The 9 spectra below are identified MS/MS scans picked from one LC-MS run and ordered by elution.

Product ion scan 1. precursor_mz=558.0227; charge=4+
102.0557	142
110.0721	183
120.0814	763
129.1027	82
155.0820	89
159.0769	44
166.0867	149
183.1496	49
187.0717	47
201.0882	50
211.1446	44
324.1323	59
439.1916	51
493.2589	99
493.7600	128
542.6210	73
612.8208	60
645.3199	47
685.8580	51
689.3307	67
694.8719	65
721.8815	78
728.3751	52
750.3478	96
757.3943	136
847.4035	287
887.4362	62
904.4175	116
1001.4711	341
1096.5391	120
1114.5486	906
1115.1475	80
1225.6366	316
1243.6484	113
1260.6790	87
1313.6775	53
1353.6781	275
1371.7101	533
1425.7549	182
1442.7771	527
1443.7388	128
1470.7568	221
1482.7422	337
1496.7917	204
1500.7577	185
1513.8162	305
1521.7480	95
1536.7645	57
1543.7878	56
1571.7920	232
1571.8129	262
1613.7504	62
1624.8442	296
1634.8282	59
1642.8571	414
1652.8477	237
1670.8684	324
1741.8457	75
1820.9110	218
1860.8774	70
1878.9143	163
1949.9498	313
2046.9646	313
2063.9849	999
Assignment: DAHKSEVAHRFKDLGEENF
Confidence: 0.90
Theoretical neutral mass: 2228.0610 Da; Intensity explained: 37%; Bonds covered: 7 of 18; Source protein: Albumin (ALB, P02768); Location: 25-43; Neutral mass: 2228.062 Da
Explained peaks:
166.0867,y1
187.0717,b2
324.1323,b3
1521.7480,b13
1634.8282,b14
1820.9110,b16
1949.9498,b17
2063.9849,b18
1543.7878,y13-18
750.3478,b7-17
1114.5486,b10-17
694.8719,b12-18^2
2046.9646,b18-17
159.0769,a2
102.0557,E immonium
110.0721,H immonium
120.0814,F immonium

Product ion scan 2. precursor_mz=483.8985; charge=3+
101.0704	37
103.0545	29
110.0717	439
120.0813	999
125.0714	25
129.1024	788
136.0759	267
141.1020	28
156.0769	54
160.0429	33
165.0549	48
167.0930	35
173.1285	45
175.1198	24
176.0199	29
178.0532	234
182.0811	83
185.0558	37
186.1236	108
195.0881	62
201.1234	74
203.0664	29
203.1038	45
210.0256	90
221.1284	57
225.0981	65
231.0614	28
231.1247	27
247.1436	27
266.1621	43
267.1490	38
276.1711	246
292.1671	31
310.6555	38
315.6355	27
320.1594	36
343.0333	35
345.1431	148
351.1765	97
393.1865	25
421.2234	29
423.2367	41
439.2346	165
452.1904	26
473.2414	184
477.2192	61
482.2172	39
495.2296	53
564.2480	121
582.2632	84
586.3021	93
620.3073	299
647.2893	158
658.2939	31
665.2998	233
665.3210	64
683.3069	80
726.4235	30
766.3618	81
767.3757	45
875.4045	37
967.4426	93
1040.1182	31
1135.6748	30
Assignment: NVHSGSTFFKYY
Confidence: 0.99
Theoretical neutral mass: 1448.6725 Da; Intensity explained: 59%; Bonds covered: 8 of 11; Source protein: Inter-alpha-trypsin inhibitor heavy chain H4 (ITIH4, Q14624); Location: 617-628; Neutral mass: 1448.674 Da
Explained peaks:
182.0811,y1
345.1431,y2
473.2414,y3
620.3073,y4
310.6555,y4^2
767.3757,y5
351.1765,b3
495.2296,b5
582.2632,b6
683.3069,b7
477.2192,b5-18
564.2480,b6-18
665.2998,b7-18
186.1236,a2
225.0981,internal HS
276.1711,internal FK
292.1671,internal KY
423.2367,internal FFK
439.2346,internal FKY
586.3021,internal FFKY
110.0717,H immonium
120.0813,F immonium
136.0759,Y immonium

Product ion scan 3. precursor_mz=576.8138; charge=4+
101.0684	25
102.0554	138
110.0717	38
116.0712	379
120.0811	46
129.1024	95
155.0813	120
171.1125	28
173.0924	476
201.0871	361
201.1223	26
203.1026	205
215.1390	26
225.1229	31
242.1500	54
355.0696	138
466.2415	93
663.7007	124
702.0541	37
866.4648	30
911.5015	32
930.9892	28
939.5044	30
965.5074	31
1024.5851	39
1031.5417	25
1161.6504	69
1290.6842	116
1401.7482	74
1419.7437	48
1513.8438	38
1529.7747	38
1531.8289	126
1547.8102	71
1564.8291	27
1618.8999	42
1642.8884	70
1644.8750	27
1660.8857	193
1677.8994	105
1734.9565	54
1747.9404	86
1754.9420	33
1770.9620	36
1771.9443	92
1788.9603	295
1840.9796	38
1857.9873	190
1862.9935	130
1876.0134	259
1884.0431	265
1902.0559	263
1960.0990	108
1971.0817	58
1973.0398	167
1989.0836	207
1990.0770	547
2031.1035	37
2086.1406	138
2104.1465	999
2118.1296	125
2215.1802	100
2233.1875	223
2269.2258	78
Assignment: AELQEGARQKLHELQEKLSP
Confidence: 0.90
Theoretical neutral mass: 2303.2234 Da; Intensity explained: 47%; Bonds covered: 8 of 19; Source protein: Apolipoprotein A-I (APOA1, P02647); Location: 148-167; Neutral mass: 2303.226 Da
Explained peaks:
116.0712,y1
203.1026,y2
1862.9935,y16
2104.1465,y18
702.0541,y18^3
2233.1875,y19
201.0871,b2
866.4648,b15^2
930.9892,b16^2
1989.0836,b17
663.7007,b17^3
1973.0398,y17-18
2086.1406,y18-18
2215.1802,y19-18
173.0924,a2
201.1223,internal LS
242.1500,internal LQ
102.0554,E immonium
110.0717,H immonium

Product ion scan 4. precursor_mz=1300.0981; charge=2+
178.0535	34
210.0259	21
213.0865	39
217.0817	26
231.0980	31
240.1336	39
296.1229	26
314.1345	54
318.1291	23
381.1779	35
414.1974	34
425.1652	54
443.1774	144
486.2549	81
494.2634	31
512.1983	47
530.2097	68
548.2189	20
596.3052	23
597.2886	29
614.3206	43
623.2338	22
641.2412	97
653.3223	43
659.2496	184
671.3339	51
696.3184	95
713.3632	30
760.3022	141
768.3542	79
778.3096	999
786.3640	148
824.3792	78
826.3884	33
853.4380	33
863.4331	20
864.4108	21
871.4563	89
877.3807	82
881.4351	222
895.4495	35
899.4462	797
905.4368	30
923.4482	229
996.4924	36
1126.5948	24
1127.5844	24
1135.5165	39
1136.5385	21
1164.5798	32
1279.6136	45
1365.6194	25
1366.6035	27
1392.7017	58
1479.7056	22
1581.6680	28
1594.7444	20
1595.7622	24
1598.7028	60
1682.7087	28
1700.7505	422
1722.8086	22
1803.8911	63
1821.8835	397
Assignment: EGVQKEDIPPADLSDQVPDTESET
Confidence: 0.99
Theoretical neutral mass: 2598.1821 Da; Intensity explained: 77%; Bonds covered: 12 of 23; Source protein: Complement C3 (C3, P01024); Location: 955-978; Neutral mass: 2598.182 Da
Explained peaks:
778.3096,y7
877.3807,y8
1700.7505,y16
414.1974,b4
671.3339,b6
786.3640,b7
899.4462,b8
996.4924,b9
1164.5798,b11
1279.6136,b12
1392.7017,b13
1479.7056,b14
1594.7444,b15
1722.8086,b16
1821.8835,b17
231.0980,y2-18
318.1291,y3-18
548.2189,y5-18
760.3022,y7-18
1682.7087,y16-18
653.3223,b6-18
768.3542,b7-18
881.4351,b8-18
1803.8911,b17-18
213.0865,internal PD
217.0817,internal DT
296.1229,internal PDT-18
314.1345,internal PDT
381.1779,internal PPAD
443.1774,internal PDTE
486.2549,internal KEDI
494.2634,internal PPADL
530.2097,internal PDTES
659.2496,internal PDTESE

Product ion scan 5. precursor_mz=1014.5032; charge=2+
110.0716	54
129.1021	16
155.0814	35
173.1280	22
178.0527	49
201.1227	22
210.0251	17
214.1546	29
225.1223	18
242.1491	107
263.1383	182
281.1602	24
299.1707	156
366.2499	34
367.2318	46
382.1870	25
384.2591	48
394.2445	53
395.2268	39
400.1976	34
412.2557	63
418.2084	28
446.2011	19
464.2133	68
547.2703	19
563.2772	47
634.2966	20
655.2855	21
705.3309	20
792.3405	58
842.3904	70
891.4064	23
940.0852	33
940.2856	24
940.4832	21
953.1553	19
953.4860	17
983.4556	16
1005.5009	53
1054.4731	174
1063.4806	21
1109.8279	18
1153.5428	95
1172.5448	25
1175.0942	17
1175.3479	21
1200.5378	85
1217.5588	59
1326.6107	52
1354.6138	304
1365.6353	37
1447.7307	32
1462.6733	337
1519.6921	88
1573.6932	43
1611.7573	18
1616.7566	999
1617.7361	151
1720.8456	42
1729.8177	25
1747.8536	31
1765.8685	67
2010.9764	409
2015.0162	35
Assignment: QLGLPGPPDVPDHAAYHPF
Confidence: 0.99
Theoretical neutral mass: 2026.9901 Da; Intensity explained: 63%; Bonds covered: 13 of 18; Source protein: Inter-alpha-trypsin inhibitor heavy chain H4 (ITIH4, Q14624); Location: 669-687; Neutral mass: 2026.992 Da
Explained peaks:
263.1383,y2
400.1976,y3
634.2966,y5
705.3309,y6
842.3904,y7
1054.4731,y9
1153.5428,y10
1365.6353,y12
1462.6733,y13
1519.6921,y14
1616.7566,y15
1729.8177,y16
242.1491,b2
299.1707,b3
412.2557,b4
1765.8685,b17
382.1870,y3-18
225.1223,b2-17
281.1602,b3-18
394.2445,b4-18
395.2268,b4-17
1447.7307,b15-18
1747.8536,b17-18
214.1546,a2
384.2591,a4
1005.5009,precursor-18^2
155.0814,internal PG
464.2133,internal PGPPD
563.2772,internal PGPPDV
655.2855,internal PDHAAY
110.0716,H immonium

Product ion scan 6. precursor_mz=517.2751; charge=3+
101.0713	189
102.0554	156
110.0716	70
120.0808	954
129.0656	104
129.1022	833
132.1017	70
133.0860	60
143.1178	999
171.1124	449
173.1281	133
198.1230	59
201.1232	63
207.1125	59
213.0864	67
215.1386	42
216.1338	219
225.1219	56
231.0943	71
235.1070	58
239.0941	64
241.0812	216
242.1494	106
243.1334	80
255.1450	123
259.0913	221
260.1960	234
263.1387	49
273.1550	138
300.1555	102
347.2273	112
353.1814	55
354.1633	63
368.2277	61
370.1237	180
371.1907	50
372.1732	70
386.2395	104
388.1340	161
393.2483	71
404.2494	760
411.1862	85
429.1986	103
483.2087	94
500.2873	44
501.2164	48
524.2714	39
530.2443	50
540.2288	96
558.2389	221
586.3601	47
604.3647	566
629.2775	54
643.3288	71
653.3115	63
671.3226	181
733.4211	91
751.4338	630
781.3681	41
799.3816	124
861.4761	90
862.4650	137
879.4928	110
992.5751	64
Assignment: GLEEELQFSLGSKI
Confidence: 0.99
Theoretical neutral mass: 1548.8035 Da; Intensity explained: 84%; Bonds covered: 11 of 13; Neutral mass: 1548.803 Da
Explained peaks:
132.1017,y1
260.1960,y2
347.2273,y3
404.2494,y4
604.3647,y6
751.4338,y7
879.4928,y8
992.5751,y9
171.1124,b2
300.1555,b3
429.1986,b4
558.2389,b5
671.3226,b6
799.3816,b7
386.2395,y4-18
586.3601,y6-18
733.4211,y7-18
861.4761,y8-18
862.4650,y8-17
411.1862,b4-18
540.2288,b5-18
653.3115,b6-18
781.3681,b7-18
143.1178,a2
530.2443,a5
643.3288,a6
173.1281,internal SL-28
198.1230,internal SK-18
201.1232,internal SL
207.1125,internal FS-28
215.1386,internal LE-28
216.1338,internal SK
225.1219,internal LE-18
235.1070,internal FS
241.0812,internal EE-18
242.1494,internal LQ
243.1334,internal LE
255.1450,internal GSK-18
259.0913,internal EE
273.1550,internal GSK
353.1814,internal ELQ-18
354.1633,internal LEE-18
370.1237,internal EEE-18
371.1907,internal ELQ
372.1732,internal LEE
388.1340,internal EEE
501.2164,internal LEEE
101.0713,Q immonium
102.0554,E immonium
120.0808,F immonium

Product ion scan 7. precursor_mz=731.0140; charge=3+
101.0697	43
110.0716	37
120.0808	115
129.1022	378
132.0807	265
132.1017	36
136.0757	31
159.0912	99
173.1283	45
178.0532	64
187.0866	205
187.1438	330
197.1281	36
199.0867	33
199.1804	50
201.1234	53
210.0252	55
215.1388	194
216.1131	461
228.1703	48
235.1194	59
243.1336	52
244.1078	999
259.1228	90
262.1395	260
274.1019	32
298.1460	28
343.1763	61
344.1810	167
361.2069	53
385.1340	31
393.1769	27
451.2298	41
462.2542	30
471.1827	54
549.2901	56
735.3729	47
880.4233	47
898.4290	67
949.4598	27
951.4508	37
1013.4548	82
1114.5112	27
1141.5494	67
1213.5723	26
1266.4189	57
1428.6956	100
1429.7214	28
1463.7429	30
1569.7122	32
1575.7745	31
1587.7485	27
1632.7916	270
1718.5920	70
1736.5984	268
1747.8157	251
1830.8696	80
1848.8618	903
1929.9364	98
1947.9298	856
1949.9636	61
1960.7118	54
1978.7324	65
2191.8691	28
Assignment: GWVTDGFSSLKDYWSTVKD
Confidence: 0.99
Theoretical neutral mass: 2190.0269 Da; Intensity explained: 63%; Bonds covered: 14 of 18; Source protein: Apolipoprotein C-III (APOC3, P02656); Location: 61-79; Neutral mass: 2190.020 Da
Explained peaks:
262.1395,y2
361.2069,y3
462.2542,y4
549.2901,y5
735.3729,y6
898.4290,y7
1013.4548,y8
1141.5494,y9
1428.6956,y12
1575.7745,y13
1632.7916,y14
1747.8157,y15
1848.8618,y16
1947.9298,y17
244.1078,b2
343.1763,b3
344.1810,y3-17
880.4233,y7-18
216.1131,a2
173.1283,internal VT-28
201.1234,internal VT
228.1703,internal VK
274.1019,internal TDG
120.0808,F immonium
136.0757,Y immonium
159.0912,W immonium

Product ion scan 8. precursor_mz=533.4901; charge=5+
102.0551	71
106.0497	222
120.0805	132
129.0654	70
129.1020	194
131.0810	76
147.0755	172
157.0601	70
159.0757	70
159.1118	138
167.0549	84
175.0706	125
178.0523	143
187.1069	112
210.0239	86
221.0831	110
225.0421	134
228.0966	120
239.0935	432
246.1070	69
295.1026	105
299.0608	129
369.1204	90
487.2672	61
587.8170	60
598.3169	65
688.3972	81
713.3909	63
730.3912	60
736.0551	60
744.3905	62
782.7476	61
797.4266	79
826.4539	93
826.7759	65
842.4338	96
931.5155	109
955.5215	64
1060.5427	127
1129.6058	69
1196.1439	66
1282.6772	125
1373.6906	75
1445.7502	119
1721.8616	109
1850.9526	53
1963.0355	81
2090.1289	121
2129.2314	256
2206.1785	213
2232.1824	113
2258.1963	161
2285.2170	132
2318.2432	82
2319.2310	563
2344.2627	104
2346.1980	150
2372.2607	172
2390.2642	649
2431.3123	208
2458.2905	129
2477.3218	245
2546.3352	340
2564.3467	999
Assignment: VSSALDKLKEFGNTLEDKARELIS
Confidence: 0.99
Theoretical neutral mass: 2662.4178 Da; Intensity explained: 58%; Bonds covered: 12 of 23; Source protein: Apolipoprotein C-I (APOC1, P02654); Location: 30-53; Neutral mass: 2662.414 Da
Explained peaks:
106.0497,y1
688.3972,y6
931.5155,y8
1060.5427,y9
1445.7502,y13
1721.8616,y15
1963.0355,y17
2206.1785,y19
736.0551,y19^3
2319.2310,y20
2390.2642,y21
797.4266,y21^3
2477.3218,y22
826.4539,y22^3
2564.3467,y23
1282.6772,y23^2
187.1069,b2
2372.2607,y21-18
2546.3352,y23-18
159.1118,a2
131.0810,internal SA-28
147.0755,internal SS-28
157.0601,internal SS-18
159.0757,internal SA
175.0706,internal SS
228.0966,internal SSA-18
246.1070,internal SSA
102.0551,E immonium
120.0805,F immonium

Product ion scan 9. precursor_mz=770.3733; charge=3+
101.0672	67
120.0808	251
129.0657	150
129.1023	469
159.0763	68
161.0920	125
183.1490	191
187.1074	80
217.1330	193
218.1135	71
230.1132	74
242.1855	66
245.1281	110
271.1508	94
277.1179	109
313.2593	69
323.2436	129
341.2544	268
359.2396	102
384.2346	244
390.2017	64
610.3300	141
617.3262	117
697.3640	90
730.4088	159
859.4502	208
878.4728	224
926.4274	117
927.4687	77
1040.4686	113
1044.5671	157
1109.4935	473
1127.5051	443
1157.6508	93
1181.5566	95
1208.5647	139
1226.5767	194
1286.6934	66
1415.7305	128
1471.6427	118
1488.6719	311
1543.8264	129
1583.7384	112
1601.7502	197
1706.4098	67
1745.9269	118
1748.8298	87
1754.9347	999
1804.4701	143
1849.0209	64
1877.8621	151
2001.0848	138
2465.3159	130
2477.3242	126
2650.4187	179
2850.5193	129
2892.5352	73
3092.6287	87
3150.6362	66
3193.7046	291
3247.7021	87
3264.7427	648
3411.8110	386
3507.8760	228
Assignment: NRIPESGGDNSVFDIFELTGAA
Confidence: 0.99
Theoretical neutral mass: 2308.0972 Da; Intensity explained: 33%; Bonds covered: 14 of 21; Source protein: Thrombospondin-1 (THBS1, P07996); Location: 19-40; Neutral mass: 2308.098 Da
Explained peaks:
161.0920,y2
218.1135,y3
271.1508,b2
384.2346,b3
610.3300,b5
697.3640,b6
926.4274,b9
1040.4686,b10
1127.5051,b11
1226.5767,b12
1488.6719,b14
1601.7502,b15
1748.8298,b16
1877.8621,b17
1109.4935,b11-18
1208.5647,b12-18
1471.6427,b14-17
1583.7384,b15-18
230.1132,internal TGA
390.2017,internal IFE
120.0808,F immonium

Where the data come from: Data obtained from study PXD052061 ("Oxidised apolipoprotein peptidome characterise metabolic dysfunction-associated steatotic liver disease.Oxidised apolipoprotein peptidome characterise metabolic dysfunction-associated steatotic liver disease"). The specimen is from Homo sapiens. Sample details: material: serum. Protease digestion: not performed. Instrument = Q Exactive.